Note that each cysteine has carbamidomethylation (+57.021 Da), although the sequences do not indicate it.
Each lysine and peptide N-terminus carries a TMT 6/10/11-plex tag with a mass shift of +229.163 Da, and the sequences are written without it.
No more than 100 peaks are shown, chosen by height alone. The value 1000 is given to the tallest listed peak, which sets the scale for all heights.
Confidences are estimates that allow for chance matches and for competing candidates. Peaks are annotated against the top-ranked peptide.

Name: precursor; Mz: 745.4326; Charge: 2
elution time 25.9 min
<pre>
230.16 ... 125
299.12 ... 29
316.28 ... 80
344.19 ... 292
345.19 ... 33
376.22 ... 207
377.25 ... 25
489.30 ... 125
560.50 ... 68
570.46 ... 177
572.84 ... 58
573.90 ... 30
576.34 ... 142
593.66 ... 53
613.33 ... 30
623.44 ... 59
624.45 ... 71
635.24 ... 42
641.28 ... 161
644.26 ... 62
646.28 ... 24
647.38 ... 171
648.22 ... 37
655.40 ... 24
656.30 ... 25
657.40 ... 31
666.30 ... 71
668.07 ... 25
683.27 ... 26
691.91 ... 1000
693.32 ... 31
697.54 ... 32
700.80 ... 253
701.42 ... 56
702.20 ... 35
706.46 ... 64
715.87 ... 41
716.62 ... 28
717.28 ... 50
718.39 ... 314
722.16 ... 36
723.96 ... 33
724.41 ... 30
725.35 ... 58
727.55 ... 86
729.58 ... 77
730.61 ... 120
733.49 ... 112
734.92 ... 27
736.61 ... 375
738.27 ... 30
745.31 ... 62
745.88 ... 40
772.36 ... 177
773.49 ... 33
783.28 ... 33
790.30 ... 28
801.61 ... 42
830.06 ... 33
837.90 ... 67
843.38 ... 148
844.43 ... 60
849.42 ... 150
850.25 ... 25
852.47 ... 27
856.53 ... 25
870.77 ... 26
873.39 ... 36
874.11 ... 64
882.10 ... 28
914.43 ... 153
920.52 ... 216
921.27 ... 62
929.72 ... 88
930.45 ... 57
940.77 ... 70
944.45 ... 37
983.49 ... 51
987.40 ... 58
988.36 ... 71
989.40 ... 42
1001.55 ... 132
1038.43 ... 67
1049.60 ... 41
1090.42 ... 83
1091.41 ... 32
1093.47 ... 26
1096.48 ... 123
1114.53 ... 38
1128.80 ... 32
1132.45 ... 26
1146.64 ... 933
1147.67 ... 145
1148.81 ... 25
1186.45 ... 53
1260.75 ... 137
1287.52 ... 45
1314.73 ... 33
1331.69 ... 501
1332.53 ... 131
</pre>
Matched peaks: 376.22: y1, 489.30: y2, 576.34: y3, 647.38: y4, 718.39: y5, 849.42: y6, 920.52: y7, 1049.60: y8, 1146.64: y9, 344.19: b1, 570.46: b3, 641.28: b4, 772.36: b5, 843.38: b6, 914.43: b7, 1001.55: b8, 1114.53: b9, 701.42: y5-NH3, 983.49: b8-H2O, 1096.48: b9-H2O, 316.28: a1, 613.33: a4, 736.61: parent-H2O²⁺, 377.25: y1 iso1, 648.22: y4 iso1, 773.49: b5 iso1, 844.43: b6 iso1, 850.25: y6 iso1, 1147.67: y9 iso1
Proposed sequence: NPEAMAASLK - 99%
Modified residues: only the fixed ones; Chemical formula: C59[13C]8H114N14[15N]2O19S; Share of listed intensity explained: 47%; Cleavages seen: 9 of 9; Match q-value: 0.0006; Measured neutral mass: 1488.851 Da; Stretches of unproven order: none

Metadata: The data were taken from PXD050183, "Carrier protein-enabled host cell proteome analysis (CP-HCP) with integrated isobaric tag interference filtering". Material from Escherichia coli was analysed. Experimental condition: strain: DH5-alpha; material: cell lysate digest; medium: LB broth. Cleaved with trypsin. The peptide ions were fragmented by CID; the mass spectrometer was Orbitrap Fusion. The fragment scans are low resolution (about ±0.5 m/z).